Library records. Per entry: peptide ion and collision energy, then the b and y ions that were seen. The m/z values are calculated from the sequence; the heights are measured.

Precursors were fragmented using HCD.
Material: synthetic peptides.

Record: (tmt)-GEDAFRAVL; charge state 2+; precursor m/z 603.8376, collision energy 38
(132.102, 6.82) = y1
(231.170, 13.64) = y2
(287.192, 9.09) = b1
(416.234, 15.91) = b2
(453.238, 81.84) = b6++
(458.309, 4.54) = y4
(488.756, 27.27) = b7++
(531.261, 100.00) = b3
(538.290, 27.27) = b8++
(602.298, 70.46) = b4
(605.377, 4.54) = y5
(676.414, 61.38) = y6
(749.367, 18.18) = b5
(791.441, 9.09) = y7
(920.484, 4.54) = y8

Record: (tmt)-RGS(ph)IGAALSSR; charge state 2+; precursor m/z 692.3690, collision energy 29
(175.119, 100.00) = y1
(262.151, 25.00) = y2
(349.183, 40.99) = y3
(386.271, 83.98) = b1
(426.221, 7.00) = b6++
(443.293, 22.00) = b2
(461.739, 17.00) = b7++
(518.281, 18.99) = b8++
(533.304, 26.00) = y5
(604.341, 34.01) = y6
(610.291, 6.00) = b3
(661.363, 98.00) = y7
(774.447, 100.00) = y8
(780.397, 10.00) = b5
(851.434, 10.00) = b6
(941.445, 9.00) = y9
(1035.555, 10.00) = b8
(1209.619, 8.00) = b10

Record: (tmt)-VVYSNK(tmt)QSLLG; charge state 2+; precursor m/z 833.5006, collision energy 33
(189.123, 2.00) = y2
(329.239, 64.01) = b1
(428.307, 50.00) = b2
(575.355, 18.01) = b6++
(591.370, 20.00) = b3
(639.385, 42.99) = b7++
(678.402, 9.00) = b4
(682.901, 85.01) = b8++
(739.443, 100.00) = b9++
(792.445, 6.00) = b5
(795.985, 79.98) = b10++
(874.556, 8.00) = y6
(988.599, 8.00) = y7
(1075.631, 18.99) = y8
(1238.694, 22.00) = y9
(1337.763, 25.00) = y10

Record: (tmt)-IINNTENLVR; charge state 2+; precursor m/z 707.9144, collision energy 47
(175.119, 100.00) = y1
(274.187, 12.00) = y2
(343.254, 83.01) = b1
(387.271, 7.00) = y3
(456.338, 36.01) = b2
(501.314, 22.00) = y4
(570.381, 45.00) = b3
(630.357, 4.00) = y5
(684.424, 31.01) = b4
(731.405, 6.00) = y6
(785.472, 12.00) = b5
(845.448, 4.00) = y7
(914.514, 11.00) = b6
(959.490, 5.00) = y8
(1028.557, 10.00) = b7
(1072.575, 7.00) = y9

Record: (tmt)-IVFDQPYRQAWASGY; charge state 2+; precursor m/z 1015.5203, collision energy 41
(182.081, 13.00) = y1
(239.103, 10.00) = y2
(326.135, 4.00) = y3
(343.254, 100.00) = b1
(397.172, 1.00) = y4
(442.323, 43.99) = b2
(583.251, 2.00) = y5
(589.391, 13.00) = b3
(624.851, 5.00) = b8++
(688.880, 2.00) = b9++
(704.418, 52.98) = b4
(724.398, 3.00) = b10++
(817.438, 2.00) = b11++
(832.477, 30.00) = b5
(929.529, 1.00) = b6
(938.448, 3.00) = y8
(1092.593, 2.00) = b7
(1101.511, 1.00) = y9
(1198.564, 7.00) = y10
(1326.623, 12.00) = y11